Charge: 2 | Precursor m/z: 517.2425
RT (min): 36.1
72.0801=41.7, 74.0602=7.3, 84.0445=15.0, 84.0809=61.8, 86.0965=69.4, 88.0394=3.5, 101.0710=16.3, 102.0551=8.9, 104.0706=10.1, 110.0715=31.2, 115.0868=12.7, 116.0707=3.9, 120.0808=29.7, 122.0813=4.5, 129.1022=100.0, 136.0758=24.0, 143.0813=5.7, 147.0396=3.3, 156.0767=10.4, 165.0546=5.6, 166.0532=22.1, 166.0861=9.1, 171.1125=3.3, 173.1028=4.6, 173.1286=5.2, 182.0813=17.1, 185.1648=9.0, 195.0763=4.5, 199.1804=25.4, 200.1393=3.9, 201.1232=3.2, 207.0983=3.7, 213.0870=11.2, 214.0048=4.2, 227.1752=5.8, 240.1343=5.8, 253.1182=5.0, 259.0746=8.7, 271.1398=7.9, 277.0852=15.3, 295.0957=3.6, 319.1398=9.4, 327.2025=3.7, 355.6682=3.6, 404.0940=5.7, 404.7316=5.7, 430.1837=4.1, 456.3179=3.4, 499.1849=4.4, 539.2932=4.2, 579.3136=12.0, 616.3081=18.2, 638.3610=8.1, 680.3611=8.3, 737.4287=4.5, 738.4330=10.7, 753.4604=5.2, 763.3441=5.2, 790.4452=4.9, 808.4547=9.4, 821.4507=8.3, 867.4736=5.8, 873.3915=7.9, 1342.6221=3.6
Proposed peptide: AAQM[Oxidation]PTVHY
ID confidence: confident
Competing matches: none
Formula: C45H68N12O14S | Theoretical neutral mass: 1032.4699 Da | Error: +0.6 ppm | Matched intensity: 27% | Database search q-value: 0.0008 | Measured neutral mass: 1032.470 Da
Assigned peaks: 72.0801 immonium V; 74.0602 immonium T; 84.0445 immonium Q-NH3; 101.0710 immonium Q; 110.0715 immonium H; 115.0868 a2; 136.0758 immonium Y; 143.0813 b2; 182.0813 y1; 271.1398 b3; 319.1398 y2; 616.3081 y5; 763.3441 y6; 873.3915 y7-H2O
Looks chimeric with: LIKTPTKSF (2+), giving 166.0861 y1; 227.1752 b2; 253.1182 y2; 456.3179 b4; 579.3136 y5; 680.3611 y6; 808.4547 y7

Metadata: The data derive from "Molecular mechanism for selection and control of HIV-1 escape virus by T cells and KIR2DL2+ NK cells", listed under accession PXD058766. Organisms in this study: Homo sapiens and Human immunodeficiency virus 1. Recorded for this sample: strain: CD4.221-C*12:02; material: B lymphoblastoid cells; treatment: HIV-1 NL4-3 PolV472A infection; genotype: virus Pol V472A mutant; time: 3 days post infection; extract: HLA class I peptides (W6/32 immunoprecipitation); fraction: odd fraction pool. No protease was added before measurement. The measurements were made on Q Exactive HF.